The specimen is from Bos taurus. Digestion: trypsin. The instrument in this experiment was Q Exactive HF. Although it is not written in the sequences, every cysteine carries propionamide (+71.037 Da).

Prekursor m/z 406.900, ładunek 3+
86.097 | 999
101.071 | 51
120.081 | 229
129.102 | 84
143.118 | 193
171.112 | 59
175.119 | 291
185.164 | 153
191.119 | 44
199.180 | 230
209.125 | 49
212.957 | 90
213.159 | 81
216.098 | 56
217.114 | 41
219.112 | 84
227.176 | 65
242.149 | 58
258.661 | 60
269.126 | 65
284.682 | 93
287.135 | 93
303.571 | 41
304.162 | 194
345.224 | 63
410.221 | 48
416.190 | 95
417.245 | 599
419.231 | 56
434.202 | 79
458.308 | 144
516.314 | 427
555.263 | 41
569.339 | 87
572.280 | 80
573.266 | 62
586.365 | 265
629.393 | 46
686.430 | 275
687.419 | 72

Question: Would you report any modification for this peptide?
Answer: No reportable modification.

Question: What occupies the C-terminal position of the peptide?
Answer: R, arginine.

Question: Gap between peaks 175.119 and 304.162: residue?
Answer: The spacing of 129.043 matches glutamate (E), whose residue mass is 129.043.

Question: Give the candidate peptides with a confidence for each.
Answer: FANTVGLVIER (prob. 99%)

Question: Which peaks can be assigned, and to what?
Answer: immonium L/I at 86.097; immonium F at 120.081; int(GL-28) at 143.118; int(GL) at 171.112; y1 at 175.119; int(LV-28) at 185.164; a2 at 191.119; y3^2 at 209.125; int(LV) at 213.159; int(NT) at 216.098; b2 at 219.112; y4^2 at 258.661; y2-17 at 287.135; y2 at 304.162; b4-18 at 416.190; y3 at 417.245; b4 at 434.202; y4 at 516.314; b6-18 at 572.280; b6-17 at 573.266; y5 at 629.393

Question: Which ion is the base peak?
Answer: Identity of m/z 86.097: immonium L/I - the immonium ion of leucine or isoleucine.

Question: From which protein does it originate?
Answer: 3-hydroxyanthranilate 3,4-dioxygenase (HAAO, Q0VCA8), residues 96 to 106.